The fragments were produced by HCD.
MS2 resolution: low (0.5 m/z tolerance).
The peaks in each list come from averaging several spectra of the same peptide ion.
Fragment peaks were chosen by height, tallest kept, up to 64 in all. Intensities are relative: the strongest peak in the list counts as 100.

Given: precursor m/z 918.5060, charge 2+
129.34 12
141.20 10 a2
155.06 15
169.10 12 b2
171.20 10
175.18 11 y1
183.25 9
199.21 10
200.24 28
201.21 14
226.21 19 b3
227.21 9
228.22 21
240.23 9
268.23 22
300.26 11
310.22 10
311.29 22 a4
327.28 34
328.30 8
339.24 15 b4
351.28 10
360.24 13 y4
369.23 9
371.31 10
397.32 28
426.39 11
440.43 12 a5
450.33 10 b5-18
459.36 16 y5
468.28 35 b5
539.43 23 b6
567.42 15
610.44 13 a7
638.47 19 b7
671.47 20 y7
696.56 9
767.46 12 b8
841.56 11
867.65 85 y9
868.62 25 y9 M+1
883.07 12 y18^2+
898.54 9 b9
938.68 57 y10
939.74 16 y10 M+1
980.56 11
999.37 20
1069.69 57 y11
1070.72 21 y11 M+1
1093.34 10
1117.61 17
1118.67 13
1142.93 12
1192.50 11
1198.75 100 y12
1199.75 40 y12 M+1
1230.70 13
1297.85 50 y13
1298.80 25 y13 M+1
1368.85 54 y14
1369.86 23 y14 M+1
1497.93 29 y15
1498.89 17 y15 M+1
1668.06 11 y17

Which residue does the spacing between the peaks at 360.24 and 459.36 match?
For a gap of 99.12, the match is valine (V), with residue mass 99.07.

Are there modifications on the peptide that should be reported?
No.

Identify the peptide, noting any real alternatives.
APGLEAVEMAPVLVVAGGR, probability 99%

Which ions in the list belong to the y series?
y1, y4, y5, y7, y9, y10, y11, y12, y13, y14, y15, y17 and y18.

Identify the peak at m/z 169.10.
Ion: b2. m/z: 169.10. Corresponds to the first 2 residues (AP), charge 1+.

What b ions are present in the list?
b2, b3, b4, b5, b6, b7, b8 and b9.